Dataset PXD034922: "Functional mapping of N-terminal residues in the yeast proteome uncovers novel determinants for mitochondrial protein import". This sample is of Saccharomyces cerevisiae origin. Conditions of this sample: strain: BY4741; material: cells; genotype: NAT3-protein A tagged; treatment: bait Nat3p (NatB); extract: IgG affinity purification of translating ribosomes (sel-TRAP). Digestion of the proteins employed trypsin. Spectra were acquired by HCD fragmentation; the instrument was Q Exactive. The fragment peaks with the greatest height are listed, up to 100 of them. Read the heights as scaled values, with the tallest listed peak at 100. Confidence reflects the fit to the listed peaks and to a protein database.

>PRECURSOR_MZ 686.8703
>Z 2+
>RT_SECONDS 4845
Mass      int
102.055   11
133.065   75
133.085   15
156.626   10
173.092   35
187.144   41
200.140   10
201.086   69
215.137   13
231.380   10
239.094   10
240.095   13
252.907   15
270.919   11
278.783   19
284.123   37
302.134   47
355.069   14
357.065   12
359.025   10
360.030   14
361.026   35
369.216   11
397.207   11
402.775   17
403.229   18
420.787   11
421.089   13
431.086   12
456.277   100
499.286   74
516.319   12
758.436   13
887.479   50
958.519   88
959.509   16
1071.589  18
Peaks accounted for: 403.23 = y(4) | 516.32 = y(5) +I | 758.44 = y(7) +EL | 887.48 = y(8) +E | 958.52 = y(9) +A | 1071.59 = y(10) +L | 201.09 = b(2) +AE | 302.13 = b(3) +T | 200.14 = y(2)-H2O | 499.29 = y(5)-NH3 | 284.12 = b(3)-H2O | 397.21 = b(4)-H2O | 173.09 = a(2) | 187.14 = int. TL-CO | 215.14 = int. TL | 102.06 = imm(E)
Proposed peptide: AETLAEELINAAK
Confidence in the match: almost certain
Modifications: none | Precursor mass error: +1.1 ppm | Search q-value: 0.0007 | Species: Saccharomyces cerevisiae | Precursor neutral mass: 1371.726 Da | Cleavage: one end was not made by the enzyme | Stretches of unproven order: A1-E2, E7-L8, N10-K13